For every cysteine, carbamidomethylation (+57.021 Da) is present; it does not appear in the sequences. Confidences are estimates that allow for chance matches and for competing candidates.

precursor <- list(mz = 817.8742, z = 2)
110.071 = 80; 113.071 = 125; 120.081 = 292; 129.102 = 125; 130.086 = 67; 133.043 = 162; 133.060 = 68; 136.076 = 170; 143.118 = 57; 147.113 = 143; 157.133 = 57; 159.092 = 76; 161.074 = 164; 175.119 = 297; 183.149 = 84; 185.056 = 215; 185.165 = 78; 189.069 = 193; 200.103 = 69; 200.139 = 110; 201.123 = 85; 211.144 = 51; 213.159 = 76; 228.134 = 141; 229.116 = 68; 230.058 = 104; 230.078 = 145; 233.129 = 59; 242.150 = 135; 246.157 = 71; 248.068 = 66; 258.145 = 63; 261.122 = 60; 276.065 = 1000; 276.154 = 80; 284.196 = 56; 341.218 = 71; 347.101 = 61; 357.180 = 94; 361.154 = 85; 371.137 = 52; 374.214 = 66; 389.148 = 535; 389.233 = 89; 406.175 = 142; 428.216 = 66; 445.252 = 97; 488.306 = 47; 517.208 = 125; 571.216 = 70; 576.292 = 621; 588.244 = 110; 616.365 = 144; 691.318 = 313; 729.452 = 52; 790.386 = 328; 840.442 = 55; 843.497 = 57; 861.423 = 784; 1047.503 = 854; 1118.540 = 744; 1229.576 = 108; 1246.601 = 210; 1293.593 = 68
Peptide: CDLQAWAVDMAQAR
Match probability: 0.99
Mods: only the fixed ones; Calculated mass: 1633.7341 Da; Explained intensity: 65%; Backbone bonds with an ion: 12 of 13; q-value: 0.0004; Observed mass: 1633.734 Da
Labelled peaks:
- a1, 133.04
- imm W, 159.09
- y1, 175.12
- int QA, 200.10
- int LQ, 242.15
- y2, 246.16
- a2, 248.07
- b2, 276.07
- int DLQ, 357.18
- a3, 361.15
- b3-H2O, 371.14
- y3, 374.21
- b3, 389.15
- int DLQA, 428.22
- y4, 445.25
- b4, 517.21
- b5-NH3, 571.22
- y5, 576.29
- b5, 588.24
- y6, 691.32
- y7, 790.39
- y8, 861.42
- y9, 1047.50
- y10, 1118.54
- y11-NH3, 1229.58
- y11, 1246.60

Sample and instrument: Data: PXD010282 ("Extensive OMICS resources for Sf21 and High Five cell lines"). Organisms in this study: Spodoptera frugiperda and Trichoplusia ni. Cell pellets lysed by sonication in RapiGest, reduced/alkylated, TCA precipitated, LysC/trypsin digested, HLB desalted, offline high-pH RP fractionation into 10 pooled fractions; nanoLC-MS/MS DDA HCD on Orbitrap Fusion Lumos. Conditions of this sample: strain: Sf21; material: cells; extract: tryptic peptides, high pH reversed-phase prefractionated; method: MaxQuant Andromeda peak list, HCD FTMS. The protease here was trypsin. Multiply charged fragments may be listed at their singly charged m/z, since the data were charge-deconvoluted.